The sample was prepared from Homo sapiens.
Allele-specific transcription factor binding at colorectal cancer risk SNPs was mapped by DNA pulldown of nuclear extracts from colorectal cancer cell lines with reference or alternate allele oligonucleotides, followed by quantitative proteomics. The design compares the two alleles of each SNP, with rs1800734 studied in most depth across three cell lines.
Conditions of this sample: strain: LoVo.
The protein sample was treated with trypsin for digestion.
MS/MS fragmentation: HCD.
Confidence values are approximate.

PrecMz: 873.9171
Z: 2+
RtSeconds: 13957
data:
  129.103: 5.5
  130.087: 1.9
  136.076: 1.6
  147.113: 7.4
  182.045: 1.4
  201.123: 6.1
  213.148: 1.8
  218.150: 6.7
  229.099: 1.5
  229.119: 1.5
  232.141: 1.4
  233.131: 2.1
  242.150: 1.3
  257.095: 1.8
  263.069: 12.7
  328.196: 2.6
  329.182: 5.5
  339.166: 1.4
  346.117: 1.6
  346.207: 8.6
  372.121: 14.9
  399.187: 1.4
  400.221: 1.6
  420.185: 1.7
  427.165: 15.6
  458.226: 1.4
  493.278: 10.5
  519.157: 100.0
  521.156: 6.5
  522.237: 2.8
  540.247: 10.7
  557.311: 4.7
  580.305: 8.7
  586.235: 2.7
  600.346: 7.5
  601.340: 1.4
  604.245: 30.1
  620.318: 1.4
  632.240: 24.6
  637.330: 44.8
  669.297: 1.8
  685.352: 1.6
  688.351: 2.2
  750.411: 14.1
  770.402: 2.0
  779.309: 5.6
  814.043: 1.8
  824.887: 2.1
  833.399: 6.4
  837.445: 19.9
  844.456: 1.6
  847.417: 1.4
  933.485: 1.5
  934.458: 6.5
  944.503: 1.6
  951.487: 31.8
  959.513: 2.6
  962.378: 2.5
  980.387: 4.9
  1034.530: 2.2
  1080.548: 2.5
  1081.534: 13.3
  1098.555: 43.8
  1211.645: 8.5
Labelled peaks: 129.103 = y1-H2O, 130.087 = y1-NH3, 147.113 = y1, 201.123 = y2-NH3, 218.150 = y2, 229.119 = internal-LD, 263.069 = internal-DM[Oxidation], 328.196 = y3-H2O, 329.182 = y3-NH3, 346.207 = y3, 420.185 = internal-GSFQ, 493.278 = y4, 522.237 = internal-M[Oxidation]IFN, 580.305 = y5, 637.330 = y6, 750.411 = y7, 837.445 = y8, 933.485 = y9-H2O, 934.458 = y9-NH3, 951.487 = y9, 980.387 = b8-NH3, 1080.548 = y10-H2O, 1081.534 = y10-NH3, 1098.555 = y10, 1211.645 = y11
Rank 1: C[Carbamidomethyl]LDM[Oxidation]IFNSIGSFQAK
Confidence: 99%
Other candidates: none close
Elemental formula: C76H119N19O24S2
Calculated mass: 1745.8117 Da
Mass error: +4.6 ppm
Bond coverage: 11 of 14
Precursor neutral mass: 1745.820 Da